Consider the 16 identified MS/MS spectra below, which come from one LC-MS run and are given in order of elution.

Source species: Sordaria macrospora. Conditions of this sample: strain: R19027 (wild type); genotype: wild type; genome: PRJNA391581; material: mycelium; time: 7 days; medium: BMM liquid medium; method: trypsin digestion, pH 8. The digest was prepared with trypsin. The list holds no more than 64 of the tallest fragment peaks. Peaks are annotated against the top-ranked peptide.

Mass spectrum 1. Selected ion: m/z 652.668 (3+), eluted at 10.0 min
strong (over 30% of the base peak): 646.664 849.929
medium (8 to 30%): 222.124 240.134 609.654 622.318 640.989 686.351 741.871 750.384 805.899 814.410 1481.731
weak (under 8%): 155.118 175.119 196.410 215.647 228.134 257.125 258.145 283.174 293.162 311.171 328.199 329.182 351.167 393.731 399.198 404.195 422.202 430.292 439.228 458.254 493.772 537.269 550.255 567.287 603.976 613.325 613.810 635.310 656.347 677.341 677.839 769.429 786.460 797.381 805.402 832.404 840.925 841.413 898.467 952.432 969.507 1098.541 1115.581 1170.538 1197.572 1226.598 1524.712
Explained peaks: 175.119 y1+ | 430.292 y3+ | 215.647 y3++ | 786.460 y6+ | 393.731 y6++ | 458.254 y7++ | 493.772 y8++ | 1115.581 y9+ | 622.318 y10++ | 686.351 y11++ | 750.384 y12++ | 814.410 y13++ | 849.929 y14++ | 609.654 y15+++ | 258.145 b2+ | 329.182 b3+ | 841.413 b7+ | 1170.538 b10+ | 656.347 y5-NH3+ | 769.429 y6-NH3+ | 898.467 y7-NH3+ | 969.507 y8-NH3+ | 613.810 y10-NH3++ | 677.341 y11-H2O++ | 677.839 y11-NH3++ | 741.871 y12-NH3++ | 805.402 y13-H2O++ | 805.899 y13-NH3++ | 840.925 y14-H2O++ | 240.134 b2-H2O+ | 311.171 b3-H2O+ | 439.228 b4-H2O+ | 567.287 b5-H2O+ | 646.664 p-H2O+++ | 228.134 int. LN | 257.125 int. QQ | 328.199 int. KAQ
Match: EKAQQQQEAELNEVRR, 0.99
Monoisotopic mass: 1954.9821 Da
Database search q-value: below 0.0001
Source protein: Structural maintenance of chromosomes protein (SMACR_01999, A0A8S8ZS30)
Position in protein: 320-335

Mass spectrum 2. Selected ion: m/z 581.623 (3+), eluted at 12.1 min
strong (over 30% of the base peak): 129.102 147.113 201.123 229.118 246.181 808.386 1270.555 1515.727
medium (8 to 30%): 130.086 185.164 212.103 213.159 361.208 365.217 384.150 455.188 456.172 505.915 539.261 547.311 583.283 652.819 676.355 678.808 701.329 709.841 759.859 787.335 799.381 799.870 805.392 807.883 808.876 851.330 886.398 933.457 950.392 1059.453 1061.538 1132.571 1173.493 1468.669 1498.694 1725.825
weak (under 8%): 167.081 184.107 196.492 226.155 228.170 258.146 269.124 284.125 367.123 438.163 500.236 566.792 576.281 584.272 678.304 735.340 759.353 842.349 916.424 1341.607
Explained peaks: 147.113 y1+ | 759.353 y13++ | 807.883 y14++ | 226.155 b2+ | 584.272 b6+ | 842.349 b8+ | 678.304 b12++ | 1468.669 b13+ | 129.102 y1-H2O+ | 130.086 y1-NH3+ | 258.146 y2-NH3+ | 799.381 y14-NH3++ | 284.125 b6-NH3++
Match: KPGEGDEEVEREIQK, 0.90
Monoisotopic mass: 1741.8483 Da
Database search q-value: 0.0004
Source protein: Uncharacterized protein (SMACR_09381, A0A8S8ZHG9)
Position in protein: 85-99
Probably mixed in: VEPNGDAKQEESVDVK (3+), giving 229.118 b2+ | 246.181 y2+ | 361.208 y3+ | 547.311 y5+ | 805.392 y7+ | 1061.538 y9+ | 1515.727 y14+

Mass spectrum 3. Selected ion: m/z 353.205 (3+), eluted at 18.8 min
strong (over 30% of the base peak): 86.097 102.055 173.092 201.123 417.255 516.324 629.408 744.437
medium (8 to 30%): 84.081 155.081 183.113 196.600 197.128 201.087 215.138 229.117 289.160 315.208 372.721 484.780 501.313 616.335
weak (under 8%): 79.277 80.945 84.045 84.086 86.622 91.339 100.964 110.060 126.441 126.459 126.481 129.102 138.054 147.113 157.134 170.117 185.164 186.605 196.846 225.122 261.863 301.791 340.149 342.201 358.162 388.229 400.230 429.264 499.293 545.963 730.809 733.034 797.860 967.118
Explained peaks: 147.113 y1+ | 417.255 y3+ | 516.324 y4+ | 629.408 y5+ | 315.208 y5++ | 744.437 y6+ | 372.721 y6++ | 429.264 y7++ | 201.087 b2+ | 129.102 y1-H2O+ | 400.230 y3-NH3+ | 499.293 y4-NH3+ | 484.780 y8-H2O++ | 173.092 a2+ | 201.123 int. LD-CO | 229.117 int. LD | 340.149 int. ELD-H2O | 342.201 int. LDL | 358.162 int. ELD | 84.045 imm E-H2O | 84.081 imm K-NH3 | 86.097 imm L/I | 102.055 imm E
Match: AELDLVNRK, 0.99
Monoisotopic mass: 1056.5928 Da
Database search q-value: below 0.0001
Source protein: Carboxymethylenebutenolidase (SMACR_07279, A0A8S8ZN25)
Position in protein: 41-49

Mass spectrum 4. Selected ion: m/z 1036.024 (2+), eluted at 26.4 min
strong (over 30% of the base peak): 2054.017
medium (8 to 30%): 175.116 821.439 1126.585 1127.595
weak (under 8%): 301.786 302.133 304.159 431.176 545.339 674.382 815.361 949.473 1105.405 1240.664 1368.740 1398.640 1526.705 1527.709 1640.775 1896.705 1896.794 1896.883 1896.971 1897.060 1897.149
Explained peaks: 175.116 y1+ | 304.159 y2+ | 545.339 y4+ | 674.382 y5+ | 302.133 b3+ | 431.176 b4+ | 1526.705 b13+ | 1126.585 y9-NH3+ | 1127.595 y9-NH3+ M+1
Match: [Acetyl]-STAEQQQLPSREELKER, 0.90
Monoisotopic mass: 2070.0342 Da
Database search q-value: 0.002
Source protein: SMP domain-containing protein (SMACR_03184, A0A8S9A5M4)
Position in protein: 2-18

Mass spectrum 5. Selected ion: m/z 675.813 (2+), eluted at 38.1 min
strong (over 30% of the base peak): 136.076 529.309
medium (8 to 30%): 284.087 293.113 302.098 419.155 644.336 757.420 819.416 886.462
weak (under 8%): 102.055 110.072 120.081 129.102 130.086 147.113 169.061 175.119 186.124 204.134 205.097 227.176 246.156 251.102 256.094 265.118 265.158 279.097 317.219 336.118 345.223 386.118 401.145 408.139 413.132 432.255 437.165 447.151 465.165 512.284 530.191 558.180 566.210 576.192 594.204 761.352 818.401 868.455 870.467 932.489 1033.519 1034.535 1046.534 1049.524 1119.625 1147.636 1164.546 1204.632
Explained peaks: 175.119 y1+ | 246.156 y2+ | 345.223 y3+ | 432.255 y4+ | 529.309 y5+ | 644.336 y6+ | 757.420 y7+ | 886.462 y8+ | 1049.524 y9+ | 1164.546 y10+ | 302.098 b3+ | 465.165 b4+ | 594.204 b5+ | 512.284 y5-NH3+ | 868.455 y8-H2O+ | 169.061 b2-H2O+ | 284.087 b3-H2O+ | 447.151 b4-H2O+ | 576.192 b5-H2O+ | 102.055 a1+ | 437.165 a4+ | 566.210 a5+ | 251.102 int. DY-CO | 265.118 int. YE-CO | 279.097 int. DY | 293.113 int. YE | 336.118 int. GDY | 408.139 int. DYE | 136.076 imm Y
Match: EGDYEIDPSVAR, 0.99
Monoisotopic mass: 1349.6099 Da
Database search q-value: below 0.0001
Source protein: Uncharacterized protein (SMACR_04720, A0A8S8ZJJ2)
Position in protein: 465-476

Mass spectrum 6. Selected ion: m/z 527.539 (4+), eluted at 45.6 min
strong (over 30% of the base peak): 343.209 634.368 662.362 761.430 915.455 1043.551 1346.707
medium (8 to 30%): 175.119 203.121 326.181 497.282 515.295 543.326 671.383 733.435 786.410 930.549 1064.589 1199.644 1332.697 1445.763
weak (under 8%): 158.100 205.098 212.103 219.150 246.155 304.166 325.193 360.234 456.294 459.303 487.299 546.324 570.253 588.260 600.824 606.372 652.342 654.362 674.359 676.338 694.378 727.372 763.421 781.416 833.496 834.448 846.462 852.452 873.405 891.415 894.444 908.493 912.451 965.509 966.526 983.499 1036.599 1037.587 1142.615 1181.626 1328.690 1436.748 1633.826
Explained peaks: 175.119 y1+ | 246.155 y2+ | 343.209 y3+ | 456.294 y4+ | 543.326 y5+ | 671.383 y6+ | 786.410 y7+ | 915.455 y8+ | 1043.551 y9+ | 1142.615 y10+ | 1199.644 y11+ | 1346.707 y12+ | 1445.763 y13+ | 515.295 b5+ | 662.362 b6+ | 761.430 b7+ | 908.493 b8+ | 1064.589 b10+ | 1436.748 b13+ | 326.181 y3-NH3+ | 654.362 y6-NH3+ | 1181.626 y11-H2O+ | 1328.690 y12-H2O+ | 497.282 b5-H2O+ | 1633.826 b15-H2O+ | 487.299 a5+ | 634.368 a6+ | 733.435 a7+ | 1036.599 a10+ | 205.098 int. FG | 304.166 int. VFG
Match: RLASSFVFGVKEDQSIPAR, 0.99
Monoisotopic mass: 2106.1222 Da
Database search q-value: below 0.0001
Source protein: Amine oxidase domain-containing protein (SMACR_02507, A0A8S8ZV60)
Position in protein: 494-512

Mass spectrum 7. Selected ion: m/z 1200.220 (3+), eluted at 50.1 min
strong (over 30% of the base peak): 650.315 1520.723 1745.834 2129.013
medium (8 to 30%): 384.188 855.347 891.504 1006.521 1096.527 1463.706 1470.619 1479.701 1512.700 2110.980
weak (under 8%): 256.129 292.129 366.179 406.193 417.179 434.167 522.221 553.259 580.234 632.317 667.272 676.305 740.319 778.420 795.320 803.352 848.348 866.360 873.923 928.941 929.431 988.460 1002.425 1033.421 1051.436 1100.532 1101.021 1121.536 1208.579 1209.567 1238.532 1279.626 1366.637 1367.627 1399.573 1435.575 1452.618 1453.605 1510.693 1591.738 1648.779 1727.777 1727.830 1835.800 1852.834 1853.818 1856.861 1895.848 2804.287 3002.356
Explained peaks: 406.193 y4+ | 553.259 y5+ | 650.315 y6+ | 778.420 y7+ | 891.504 y8+ | 1006.521 y9+ | 1121.536 y10+ | 1208.579 y11+ | 1279.626 y12+ | 1366.637 y13+ | 1463.706 y14+ | 1520.723 y15+ | 1591.738 y16+ | 1648.779 y17+ | 1745.834 y18+ | 2129.013 y22+ | 1100.532 y23++ | 2804.287 y29+ | 580.234 b6+ | 667.272 b7+ | 795.320 b8+ | 866.360 b9+ | 1051.436 b11+ | 1399.573 b14+ | 1470.619 b15+ | 1853.818 b19+ | 1727.830 y18-H2O+ | 1856.861 y19-NH3+ | 928.941 y19-NH3++ | 2110.980 y22-H2O+ | 3002.356 y31-NH3+ | 434.167 b5-H2O+ | 848.348 b9-H2O+ | 1033.421 b11-H2O+ | 1452.618 b15-H2O+ | 1453.605 b15-NH3+ | 1835.800 b19-H2O+ | 256.129 int. PGT | 292.129 int. YQ | 384.188 int. PGTQ | 417.179 int. PFGD
Match: GGSSYQSQAGQSFNAPGTQPGAGPSASDDLKPFGDSK, 0.99
Monoisotopic mass: 3597.6244 Da
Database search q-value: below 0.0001
Source protein: RNA polymerase II degradation factor 1 (SMACR_00817, A0A8S9A1L1)
Position in protein: 846-882

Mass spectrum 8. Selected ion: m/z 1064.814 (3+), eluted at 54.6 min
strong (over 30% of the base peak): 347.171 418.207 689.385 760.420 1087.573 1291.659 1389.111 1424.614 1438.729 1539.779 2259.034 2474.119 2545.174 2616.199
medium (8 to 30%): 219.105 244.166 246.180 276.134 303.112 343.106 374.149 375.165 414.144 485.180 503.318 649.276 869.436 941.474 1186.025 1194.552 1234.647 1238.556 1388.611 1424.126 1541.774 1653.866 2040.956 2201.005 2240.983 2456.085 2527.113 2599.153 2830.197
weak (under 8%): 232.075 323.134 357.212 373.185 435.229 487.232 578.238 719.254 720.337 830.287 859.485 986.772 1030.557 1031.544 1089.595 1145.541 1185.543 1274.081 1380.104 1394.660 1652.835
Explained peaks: 246.180 y2+ | 503.318 y4+ | 689.385 y6+ | 760.420 y7+ | 859.485 y8+ | 1030.557 y10+ | 1087.573 y11+ | 1234.647 y12+ | 1291.659 y13+ | 1438.729 y14+ | 1539.779 y15+ | 2040.956 y19+ | 2201.005 y20+ | 347.171 b3+ | 418.207 b4+ | 578.238 b5+ | 649.276 b6+ | 357.212 y3-H2O+ | 2240.983 y21-NH3+ | 2456.085 y23-NH3+ | 2527.113 y24-NH3+ | 232.075 int. AC[Carbamidomethyl] | 276.134 int. FQ | 303.112 int. AC[Carbamidomethyl]A | 374.149 int. AC[Carbamidomethyl]AA
Match: AFQAC[Carbamidomethyl]AASQGC[Carbamidomethyl]C[Carbamidomethyl]NNLTFGFGGNVAGEKEVK, 0.99
Monoisotopic mass: 3191.4223 Da
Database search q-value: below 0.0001
Source protein: 5-oxoprolinase (SMACR_03136, A0A8S8ZXX1)
Position in protein: 1132-1161

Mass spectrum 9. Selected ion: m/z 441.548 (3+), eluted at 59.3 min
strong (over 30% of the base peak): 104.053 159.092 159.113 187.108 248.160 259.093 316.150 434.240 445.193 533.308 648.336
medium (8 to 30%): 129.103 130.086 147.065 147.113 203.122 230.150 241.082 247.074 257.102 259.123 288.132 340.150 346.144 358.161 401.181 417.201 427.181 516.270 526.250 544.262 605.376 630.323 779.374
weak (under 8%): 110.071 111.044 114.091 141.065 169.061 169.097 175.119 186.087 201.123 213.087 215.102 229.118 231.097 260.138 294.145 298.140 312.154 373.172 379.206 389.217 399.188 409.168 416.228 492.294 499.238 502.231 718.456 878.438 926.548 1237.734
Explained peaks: 147.113 y1+ | 248.160 y2+ | 434.240 y3+ | 533.308 y4+ | 648.336 y5+ | 779.374 y6+ | 878.438 y7+ | 187.108 b2+ | 316.150 b3+ | 445.193 b4+ | 544.262 b5+ | 129.103 y1-H2O+ | 130.086 y1-NH3+ | 230.150 y2-H2O+ | 416.228 y3-H2O+ | 630.323 y5-H2O+ | 169.097 b2-H2O+ | 298.140 b3-H2O+ | 427.181 b4-H2O+ | 526.250 b5-H2O+ | 159.113 a2+ | 417.201 a4+ | 516.270 a5+ | 201.123 int. VE-CO | 215.102 int. DV | 229.118 int. VE | 231.097 int. EE-CO | 241.082 int. EE-H2O | 247.074 int. MD | 259.093 int. EE | 260.138 int. WT-CO | 288.132 int. WT | 340.150 int. VEE-H2O | 346.144 int. VMD | 358.161 int. VEE | 401.181 int. DVW | 502.231 int. DVWT | 104.053 imm M | 159.092 imm W
Match: SVEEVMDVWTK, 0.99
Monoisotopic mass: 1321.6224 Da
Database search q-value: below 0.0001
Source protein: Aminopeptidase (SMACR_00380, A0A8S8ZP02)
Position in protein: 550-560

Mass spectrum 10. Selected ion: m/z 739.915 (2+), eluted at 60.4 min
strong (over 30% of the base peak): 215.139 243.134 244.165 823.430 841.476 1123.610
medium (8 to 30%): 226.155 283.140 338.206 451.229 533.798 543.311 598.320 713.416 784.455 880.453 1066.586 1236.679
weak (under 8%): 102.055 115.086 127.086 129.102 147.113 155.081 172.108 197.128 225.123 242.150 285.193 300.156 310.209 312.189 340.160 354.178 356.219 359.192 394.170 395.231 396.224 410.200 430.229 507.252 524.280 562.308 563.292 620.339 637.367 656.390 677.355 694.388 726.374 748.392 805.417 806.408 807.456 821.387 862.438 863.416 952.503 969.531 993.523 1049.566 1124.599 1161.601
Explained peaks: 147.113 y1+ | 244.165 y2+ | 359.192 y3+ | 430.229 y4+ | 543.311 y5+ | 713.416 y7+ | 784.455 y8+ | 841.476 y9+ | 969.531 y10+ | 1066.586 y11+ | 533.798 y11++ | 1123.610 y12+ | 562.308 y12++ | 243.134 b2+ | 356.219 b3+ | 823.430 b9+ | 129.102 y1-H2O+ | 226.155 y2-H2O+ | 952.503 y10-NH3+ | 1049.566 y11-NH3+ | 225.123 b2-H2O+ | 338.206 b3-H2O+ | 395.231 b4-H2O+ | 620.339 b6-H2O+ | 677.355 b7-H2O+ | 748.392 b8-H2O+ | 805.417 b9-H2O+ | 806.408 b9-NH3+ | 102.055 a1+ | 215.139 a2+ | 127.086 int. GP-CO | 155.081 int. GP | 242.150 int. AGL | 283.140 int. GPQ | 300.156 int. LAD | 340.160 int. GPQG | 354.178 int. PQGA | 396.224 int. LGPQ | 524.280 int. PQGAGL
Match: ELLGPQGAGLLADPK, 0.99
Monoisotopic mass: 1477.8140 Da
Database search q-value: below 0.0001
Source protein: GCS light chain (SMACR_06511, A0A8S8ZF87)
Position in protein: 283-297

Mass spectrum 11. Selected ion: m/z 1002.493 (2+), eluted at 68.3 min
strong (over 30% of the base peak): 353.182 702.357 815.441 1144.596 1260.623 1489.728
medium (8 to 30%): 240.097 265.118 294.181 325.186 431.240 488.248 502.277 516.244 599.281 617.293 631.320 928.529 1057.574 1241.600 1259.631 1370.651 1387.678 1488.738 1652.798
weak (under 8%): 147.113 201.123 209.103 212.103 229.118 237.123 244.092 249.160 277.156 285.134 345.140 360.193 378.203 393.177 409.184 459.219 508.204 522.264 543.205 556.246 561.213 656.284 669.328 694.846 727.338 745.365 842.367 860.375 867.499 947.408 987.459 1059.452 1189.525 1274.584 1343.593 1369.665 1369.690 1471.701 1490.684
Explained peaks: 147.113 y1+ | 294.181 y2+ | 431.240 y3+ | 502.277 y4+ | 631.320 y5+ | 702.357 y6+ | 815.441 y7+ | 928.529 y8+ | 1057.574 y9+ | 1144.596 y10+ | 1259.631 y11+ | 1387.678 y12+ | 1488.738 y13+ | 240.097 b2+ | 353.182 b3+ | 516.244 b4+ | 617.293 b5+ | 860.375 b7+ | 947.408 b8+ | 1189.525 b10+ | 277.156 y2-NH3+ | 1241.600 y11-H2O+ | 1369.665 y12-H2O+ | 1370.651 y12-NH3+ | 1471.701 y13-NH3+ | 599.281 b5-H2O+ | 727.338 b6-H2O+ | 842.367 b7-H2O+ | 212.103 a2+ | 325.186 a3+ | 488.248 a4+ | 209.103 int. AH | 237.123 int. YT-CO | 244.092 int. QD | 265.118 int. YT | 285.134 int. HF | 345.140 int. TQD | 360.193 int. LYT-H2O | 378.203 int. LYT | 393.177 int. YTQ | 409.184 int. AEAH | 508.204 int. YTQD
Match: [Gln->pyro-Glu]-QQLYTQDSEIIAEAHFK, 0.99
Monoisotopic mass: 2002.9636 Da
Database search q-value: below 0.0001
Source protein: Tetratricopeptide SHNi-TPR domain-containing protein (SMACR_07816, A0A8S8ZRA2)
Position in protein: 290-306

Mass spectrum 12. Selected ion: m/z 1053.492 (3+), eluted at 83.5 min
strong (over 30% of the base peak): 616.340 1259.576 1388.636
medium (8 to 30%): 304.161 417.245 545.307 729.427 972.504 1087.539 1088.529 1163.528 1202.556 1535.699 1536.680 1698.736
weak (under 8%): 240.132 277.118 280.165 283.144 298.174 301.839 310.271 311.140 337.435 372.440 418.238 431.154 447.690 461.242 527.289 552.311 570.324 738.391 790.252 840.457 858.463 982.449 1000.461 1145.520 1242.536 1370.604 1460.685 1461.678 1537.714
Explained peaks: 304.161 y2+ | 417.245 y3+ | 545.307 y4+ | 616.340 y5+ | 729.427 y6+ | 858.463 y7+ | 972.504 y8+ | 1087.539 y9+ | 1202.556 y10+ | 1259.576 y11+ | 1388.636 y12+ | 1535.699 y13+ | 1698.736 y14+ | 570.324 b5+ | 1000.461 b8+ | 1163.528 b9+ | 1460.685 b12+ | 527.289 y4-H2O+ | 840.457 y7-H2O+ | 1242.536 y11-NH3+ | 1370.604 y12-H2O+ | 240.132 b2-H2O+ | 552.311 b5-H2O+ | 738.391 b6-H2O+ | 982.449 b8-H2O+ | 1145.520 b9-H2O+ | 277.118 int. FE | 280.165 int. PSL-H2O | 283.144 int. YF-CO | 298.174 int. PSL | 311.140 int. YF | 431.154 int. WDE | 1461.678 b12+ M+1
Match: EKQAIWDEYPSLYFEGDDNELAQLER, 0.99
Monoisotopic mass: 3157.4516 Da
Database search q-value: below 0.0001
Source protein: diacylglycerol O-acyltransferase (SMACR_04324, A0A8S9A6D7)
Position in protein: 237-262

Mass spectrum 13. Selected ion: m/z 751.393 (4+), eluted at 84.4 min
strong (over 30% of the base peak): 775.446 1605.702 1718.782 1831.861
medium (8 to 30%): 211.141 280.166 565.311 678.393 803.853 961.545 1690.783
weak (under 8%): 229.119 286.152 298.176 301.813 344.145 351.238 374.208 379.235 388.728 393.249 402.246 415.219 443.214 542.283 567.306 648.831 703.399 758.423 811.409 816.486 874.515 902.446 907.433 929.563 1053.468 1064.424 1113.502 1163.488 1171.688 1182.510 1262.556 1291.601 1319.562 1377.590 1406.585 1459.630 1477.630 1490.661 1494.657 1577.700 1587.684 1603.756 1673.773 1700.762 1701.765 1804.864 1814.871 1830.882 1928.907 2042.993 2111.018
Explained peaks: 402.246 y3+ | 565.311 y4+ | 678.393 y5+ | 775.446 y6+ | 874.515 y7+ | 961.545 y8+ | 1171.688 y10+ | 229.119 b2+ | 344.145 b3+ | 443.214 b4+ | 542.283 b5+ | 1053.468 b9+ | 1182.510 b10+ | 1319.562 b11+ | 1477.630 b13+ | 1605.702 b14+ | 1718.782 b15+ | 1831.861 b16+ | 1928.907 b17+ | 286.152 y2-NH3+ | 758.423 y6-NH3+ | 1459.630 b13-H2O+ | 1587.684 b14-H2O+ | 1700.762 b15-H2O+ | 1701.765 b15-NH3+ | 907.433 b16-H2O++ | 2111.018 b19-H2O+ | 415.219 a4+ | 1577.700 a14+ | 1690.783 a15+ | 280.166 int. PLS-H2O | 298.176 int. PLS | 374.208 int. PLY
Match: DLDVVDMQHEHSAQILPLSVPLYVQR, 0.99
Monoisotopic mass: 3001.5331 Da
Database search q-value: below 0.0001
Source protein: WW domain-containing protein (SMACR_12886, A0A8S8ZYV8)
Position in protein: 2073-2098

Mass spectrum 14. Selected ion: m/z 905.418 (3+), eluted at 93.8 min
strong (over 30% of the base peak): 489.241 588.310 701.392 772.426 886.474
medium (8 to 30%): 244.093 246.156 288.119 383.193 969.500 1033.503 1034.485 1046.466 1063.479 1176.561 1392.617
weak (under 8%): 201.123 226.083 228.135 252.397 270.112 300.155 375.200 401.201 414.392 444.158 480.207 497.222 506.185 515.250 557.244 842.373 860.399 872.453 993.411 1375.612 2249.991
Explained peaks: 246.156 y2+ | 375.200 y3+ | 489.241 y4+ | 588.310 y5+ | 701.392 y6+ | 772.426 y7+ | 886.474 y8+ | 1033.503 y9+ | 288.119 b3+ | 401.201 b4+ | 515.250 b5+ | 1063.479 b10+ | 1176.561 b11+ | 270.112 b3-H2O+ | 383.193 b4-H2O+ | 228.135 int. LN | 244.093 int. QD | 300.155 int. GEL | 506.185 int. FDNE
Match: TGELNSFQDALFDNEM[Oxidation]NALVNEAR, 0.99
Monoisotopic mass: 2713.2290 Da
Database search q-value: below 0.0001
Source protein: leucine--tRNA ligase (SMACR_08166, A0A8S8ZKG9)
Position in protein: 828-851

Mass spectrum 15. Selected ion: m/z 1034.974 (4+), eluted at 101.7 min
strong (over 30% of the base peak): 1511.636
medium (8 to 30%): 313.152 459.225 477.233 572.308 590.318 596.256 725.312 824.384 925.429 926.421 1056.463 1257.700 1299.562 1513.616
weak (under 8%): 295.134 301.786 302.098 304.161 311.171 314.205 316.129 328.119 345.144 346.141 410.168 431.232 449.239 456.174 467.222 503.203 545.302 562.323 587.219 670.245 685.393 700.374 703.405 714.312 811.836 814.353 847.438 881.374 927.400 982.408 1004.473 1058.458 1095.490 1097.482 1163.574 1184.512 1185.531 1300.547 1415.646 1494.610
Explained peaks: 304.161 y2+ | 467.222 y3+ | 596.256 y4+ | 725.312 y5+ | 824.384 y6+ | 925.429 y7+ | 1056.463 y8+ | 1184.512 y9+ | 1299.562 y10+ | 1511.636 y12+ | 477.233 b4+ | 590.318 b5+ | 703.405 b6+ | 1163.574 b10+ | 1494.610 y12-NH3+ | 811.836 y13-NH3++ | 346.141 b3-H2O+ | 459.225 b4-H2O+ | 572.308 b5-H2O+ | 685.393 b6-H2O+ | 449.239 a4+ | 562.323 a5+ | 302.098 int. ADD | 313.152 int. PSQ | 314.205 int. SII | 456.174 int. QPDD
Match: EFSIILTDPM[Oxidation]ASSYIQSLADDPSQPDDQMTVEEYER, 0.90
Monoisotopic mass: 4135.8402 Da
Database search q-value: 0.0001
Source protein: Zinc finger ZPR1-type domain-containing protein (SMACR_06257, A0A8S8ZHM8)
Position in protein: 478-513

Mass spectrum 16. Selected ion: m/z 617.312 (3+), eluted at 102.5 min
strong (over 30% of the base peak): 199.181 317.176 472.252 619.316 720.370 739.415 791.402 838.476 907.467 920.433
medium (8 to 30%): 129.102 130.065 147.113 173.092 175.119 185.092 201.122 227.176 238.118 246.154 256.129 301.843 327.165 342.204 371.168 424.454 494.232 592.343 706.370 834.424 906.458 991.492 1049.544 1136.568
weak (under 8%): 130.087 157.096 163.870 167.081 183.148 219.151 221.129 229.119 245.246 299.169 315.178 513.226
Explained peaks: 175.119 y1+ | 246.154 y2+ | 472.252 y4+ | 619.316 y5+ | 720.370 y6+ | 791.402 y7+ | 920.433 y8+ | 227.176 b2+ | 342.204 b3+ | 199.181 a2+
Match: LLDLMSAWEATFPEAR, 0.99
Monoisotopic mass: 1848.9080 Da
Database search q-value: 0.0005
Source protein: Amidase domain-containing protein (SMACR_07005, A0A8S8ZT19)
Position in protein: 558-573